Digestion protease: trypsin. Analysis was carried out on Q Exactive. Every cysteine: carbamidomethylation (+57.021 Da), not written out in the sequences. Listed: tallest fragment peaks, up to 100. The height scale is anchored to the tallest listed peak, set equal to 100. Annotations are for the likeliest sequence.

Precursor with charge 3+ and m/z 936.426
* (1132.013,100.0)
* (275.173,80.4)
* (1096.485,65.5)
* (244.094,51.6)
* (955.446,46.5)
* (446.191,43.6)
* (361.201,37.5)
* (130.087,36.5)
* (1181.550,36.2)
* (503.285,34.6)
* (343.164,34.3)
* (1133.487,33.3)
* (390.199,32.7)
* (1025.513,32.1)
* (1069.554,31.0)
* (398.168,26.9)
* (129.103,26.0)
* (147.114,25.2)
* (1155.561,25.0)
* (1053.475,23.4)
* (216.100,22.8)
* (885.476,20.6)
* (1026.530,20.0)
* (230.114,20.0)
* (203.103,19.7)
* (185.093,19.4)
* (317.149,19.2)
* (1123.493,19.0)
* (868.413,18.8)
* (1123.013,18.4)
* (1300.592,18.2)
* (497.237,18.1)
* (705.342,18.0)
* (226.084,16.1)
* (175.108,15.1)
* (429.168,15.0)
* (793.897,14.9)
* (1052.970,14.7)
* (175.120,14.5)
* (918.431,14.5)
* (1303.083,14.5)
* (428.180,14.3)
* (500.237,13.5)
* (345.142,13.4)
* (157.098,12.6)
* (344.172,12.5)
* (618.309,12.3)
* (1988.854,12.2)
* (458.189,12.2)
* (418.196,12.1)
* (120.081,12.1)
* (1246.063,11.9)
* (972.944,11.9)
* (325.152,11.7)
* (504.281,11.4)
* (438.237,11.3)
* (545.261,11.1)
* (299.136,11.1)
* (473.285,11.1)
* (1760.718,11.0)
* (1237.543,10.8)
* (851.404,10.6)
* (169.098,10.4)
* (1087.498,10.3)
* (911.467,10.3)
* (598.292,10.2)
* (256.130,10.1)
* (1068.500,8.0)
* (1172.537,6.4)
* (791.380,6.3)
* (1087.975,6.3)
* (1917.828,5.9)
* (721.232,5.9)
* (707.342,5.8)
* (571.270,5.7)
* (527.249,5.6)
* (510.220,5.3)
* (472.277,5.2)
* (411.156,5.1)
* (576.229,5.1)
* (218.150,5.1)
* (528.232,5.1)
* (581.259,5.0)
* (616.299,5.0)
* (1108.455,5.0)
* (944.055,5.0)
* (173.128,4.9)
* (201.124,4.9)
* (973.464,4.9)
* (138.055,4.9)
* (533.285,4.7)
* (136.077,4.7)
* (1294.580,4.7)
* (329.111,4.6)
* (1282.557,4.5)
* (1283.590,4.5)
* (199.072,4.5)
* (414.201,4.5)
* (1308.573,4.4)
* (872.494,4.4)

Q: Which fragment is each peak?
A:
m/z 147.114: y1 +K
m/z 218.150: y2 +A
m/z 275.173: y3 +G
m/z 390.199: y4 +D
m/z 503.285: y5 +I
m/z 618.309: y6 +D
m/z 705.342: y7 +S
m/z 868.413: y8 +Y
m/z 955.446: y9 +S
m/z 1155.561: y11 +SI
m/z 1283.590: y12 +Q
m/z 793.897: y14²⁺ +RF
m/z 851.404: y15²⁺ +D
m/z 972.944: y17²⁺ +NE
m/z 1052.970: y18²⁺ +C
m/z 1096.485: y19²⁺ +S
m/z 1132.013: y20²⁺ +A
m/z 1181.550: y21²⁺ +V
m/z 1246.063: y22²⁺ +E
m/z 1303.083: y23²⁺ +N
m/z 203.103: b2 +TT
m/z 317.149: b3 +N
m/z 446.191: b4 +E
m/z 545.261: b5 +V
m/z 616.299: b6 +A
m/z 129.103: y1-H2O
m/z 130.087: y1-NH3
m/z 201.124: y2-NH3
m/z 344.172: y7-H2O²⁺
m/z 707.342: y13-NH3²⁺
m/z 1087.498: y19-H2O²⁺
m/z 1087.975: y19-NH3²⁺
m/z 1123.013: y20-H2O²⁺
m/z 1123.493: y20-NH3²⁺
m/z 1172.537: y21-H2O²⁺
m/z 1237.543: y22-NH3²⁺
m/z 1294.580: y23-NH3²⁺
m/z 185.093: b2-H2O
m/z 299.136: b3-H2O
m/z 428.180: b4-H2O
m/z 429.168: b4-NH3
m/z 527.249: b5-H2O
m/z 528.232: b5-NH3
m/z 598.292: b6-H2O
m/z 175.108: a2
m/z 418.196: a4
m/z 216.100: internal TN
m/z 226.084: internal NE-H2O
m/z 244.094: internal NE
m/z 325.152: internal NEV-H2O
m/z 343.164: internal NEV
m/z 345.142: internal TNE
m/z 414.201: internal NEVA
m/z 120.081: imm. F
m/z 136.077: imm. Y
m/z 1053.475: y18²⁺ M+1

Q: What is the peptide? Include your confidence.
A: TTNEVASCNEDRFQSISYSDIDGAK [99%]